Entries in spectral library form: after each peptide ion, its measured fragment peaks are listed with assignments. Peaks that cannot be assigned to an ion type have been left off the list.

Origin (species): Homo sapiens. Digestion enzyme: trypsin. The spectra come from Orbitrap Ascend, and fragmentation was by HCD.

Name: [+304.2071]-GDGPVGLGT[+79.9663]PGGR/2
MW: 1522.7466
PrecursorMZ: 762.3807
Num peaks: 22
175.119 3 y1
232.140 2 y2
362.235 1 b1
368.204 1 y4-H2O
369.188 4 y4-NH3
386.214 46 y4
469.252 2 y5-H3PO4
477.263 13 b2
526.273 2 y6-H3PO4
534.285 3 b3
696.379 2 y8-H3PO4
702.411 2 a5
713.392 100 precursor-H3PO4++
730.406 5 b5
753.375 3 precursor-H2O++
787.427 4 b6
872.518 1 a7
900.511 5 b7
949.521 18 y11-H3PO4
957.533 2 b8
1040.570 25 b9-H3PO4
1047.499 4 y11
Probability: 0.99

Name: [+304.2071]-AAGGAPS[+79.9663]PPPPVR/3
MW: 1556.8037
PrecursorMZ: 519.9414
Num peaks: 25
175.119 7 y1
265.058 9 internal PS[+79.9663]
283.176 8 y5++
305.214 4 whole tag
331.703 18 y6++
348.256 3 a1
366.213 2 y7-H3PO4++
371.240 5 y3
376.251 14 b1
414.740 7 y8-H3PO4++
447.288 8 b2
451.266 4 y4-NH3
463.729 4 y8++
468.292 29 y4
504.310 11 b3
533.337 3 a4
548.318 5 y5-NH3
561.332 65 b4
565.345 82 y5
604.374 35 a5
632.369 100 b5
662.398 24 y6
731.419 6 y7-H3PO4
798.442 8 b7-H3PO4
828.471 25 y8-H3PO4
Probability: 0.99

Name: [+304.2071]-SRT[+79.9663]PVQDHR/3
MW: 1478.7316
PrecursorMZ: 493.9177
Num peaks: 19
157.108 3 y1-H2O
175.119 30 y1
274.677 6 b2++
294.167 8 y2-H2O
295.151 4 y2-NH3
312.177 100 y2
316.196 56 b3-H3PO4++
365.184 31 b3++
440.214 3 internal PVQD
461.259 46 precursor-H3PO4+++
487.914 3 precursor-H2O+++
527.274 4 b6++
535.799 45 b7-H3PO4++
555.263 4 y4
584.788 22 b7++
604.331 5 b8-H3PO4++
631.385 6 b3-H3PO4
734.357 3 y6-NH3
751.383 48 y6
Probability: 0.98

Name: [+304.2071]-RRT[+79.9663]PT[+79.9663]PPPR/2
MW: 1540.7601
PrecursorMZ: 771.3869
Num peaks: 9
175.119 6 y1
272.171 29 y2
448.266 10 y4-H2O
449.250 4 y4-NH3
466.277 62 y4
646.366 11 y6-H3PO4
700.453 15 b3-H3PO4
722.399 100 precursor-H3PO4++
978.520 35 b5-H3PO4
Probability: 0.99